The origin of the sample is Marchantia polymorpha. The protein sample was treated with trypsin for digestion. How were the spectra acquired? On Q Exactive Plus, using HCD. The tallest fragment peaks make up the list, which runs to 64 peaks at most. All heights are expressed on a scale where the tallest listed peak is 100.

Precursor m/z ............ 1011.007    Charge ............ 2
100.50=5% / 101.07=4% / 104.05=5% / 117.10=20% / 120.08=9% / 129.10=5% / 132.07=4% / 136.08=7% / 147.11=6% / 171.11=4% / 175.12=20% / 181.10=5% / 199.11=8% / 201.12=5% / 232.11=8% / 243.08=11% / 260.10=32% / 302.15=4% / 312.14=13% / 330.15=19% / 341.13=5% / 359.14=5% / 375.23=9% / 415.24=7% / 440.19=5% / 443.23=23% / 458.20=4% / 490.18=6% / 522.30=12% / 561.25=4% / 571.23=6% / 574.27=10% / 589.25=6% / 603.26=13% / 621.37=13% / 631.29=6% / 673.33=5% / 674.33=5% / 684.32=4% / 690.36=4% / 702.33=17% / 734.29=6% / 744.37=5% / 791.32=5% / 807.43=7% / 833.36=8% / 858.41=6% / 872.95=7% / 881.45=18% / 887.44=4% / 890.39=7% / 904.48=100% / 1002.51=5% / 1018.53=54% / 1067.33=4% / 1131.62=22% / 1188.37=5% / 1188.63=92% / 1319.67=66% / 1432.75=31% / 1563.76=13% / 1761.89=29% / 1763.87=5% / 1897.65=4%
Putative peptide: VC[Carbamidomethyl]PTMLMGLNPGEVFTVR (confidence 0.99)
Mods: carbamidomethylation on C2; Formula: C88H145N23O25S3; Protein: carbonic anhydrase (AXG93_1865s1160, A0A176WG83); Order not fixed by the main ion series: V1-C2, P3-T4, G12-E13, T16-V17
Assigned peaks:
immonium M	104.05
immonium F	120.08
internal GL	171.11
y1	175.12
internal PT-H2O	181.10
internal PT	199.11
internal TV	201.12
a2	232.11
b2	260.10
internal LMG	302.15
internal PTM-H2O	312.14
internal PTM	330.15
internal C[Carbamidomethyl]PT-H2O	341.13
internal C[Carbamidomethyl]PT	359.14
y3	375.23
internal LMGL	415.24
b4-H2O	440.19
internal PTML	443.23
b4	458.20
internal C[Carbamidomethyl]PTM	490.18
y4	522.30
a5	561.25
b5-H2O	571.23
internal PTMLM	574.27
b5	589.25
y5	621.37
internal PTMLMG	631.29
a6	674.33
b6-H2O	684.32
b6	702.33
y7	807.43
b7	833.36
y16^2	881.45
b8	890.39
y8	904.48
y9	1018.53
y10	1131.62
y11	1188.63
y12	1319.67
y13	1432.75
y16	1761.89